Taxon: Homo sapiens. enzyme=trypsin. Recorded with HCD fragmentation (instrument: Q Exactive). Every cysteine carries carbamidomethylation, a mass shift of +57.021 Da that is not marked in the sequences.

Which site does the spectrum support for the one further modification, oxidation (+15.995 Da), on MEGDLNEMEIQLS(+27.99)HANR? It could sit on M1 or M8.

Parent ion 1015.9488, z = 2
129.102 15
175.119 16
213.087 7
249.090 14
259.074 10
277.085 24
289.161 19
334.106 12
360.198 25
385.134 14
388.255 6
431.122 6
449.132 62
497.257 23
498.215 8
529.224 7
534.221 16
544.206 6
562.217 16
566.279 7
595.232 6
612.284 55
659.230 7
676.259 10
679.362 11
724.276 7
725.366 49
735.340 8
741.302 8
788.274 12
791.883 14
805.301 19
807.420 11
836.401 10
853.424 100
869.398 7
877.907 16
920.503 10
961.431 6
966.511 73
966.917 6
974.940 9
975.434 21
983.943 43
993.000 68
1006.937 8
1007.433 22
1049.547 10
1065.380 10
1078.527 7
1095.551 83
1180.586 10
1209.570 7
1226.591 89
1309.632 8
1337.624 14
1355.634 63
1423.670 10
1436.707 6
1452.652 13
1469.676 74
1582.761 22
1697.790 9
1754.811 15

site: M1 | peptide: M(+15.99)EGDLNEMEIQLS(+27.99)HANR. Modification at M1 explains y10 at 1226.591, y11 at 1355.634 and y12 at 1469.676; modification at M8 does not.

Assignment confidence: good, 90%
Fragment assignments:
175.119	y1
213.087	b2-CH4SO
249.090	a2
259.074	b2-H2O
277.085	b2
289.161	y2
334.106	b3
360.198	y3
385.134	b4-CH4SO
431.122	b4-H2O
449.132	b4
497.257	y4
498.215	b5-CH4SO
534.221	a5
544.206	b5-H2O
562.217	b5
612.284	y5
659.230	b6-NH3
676.259	b6
725.366	y6
735.340	y12^2
741.302	b7-CH4SO
788.274	b7-NH3
791.883	y13^2
805.301	b7
836.401	y7-NH3
853.424	y7
869.398	y15-NH3^2
877.907	y15^2
966.511	y8
983.943	prec-CH4SO^2
1006.937	prec-H2O^2
1007.433	prec-NH3^2
1065.380	b9
1078.527	y9-NH3
1095.551	y9
1209.570	y10-NH3
1226.591	y10
1337.624	y11-H2O
1355.634	y11
1452.652	y12-NH3
1469.676	y12
1582.761	y13
1697.790	y14
1754.811	y15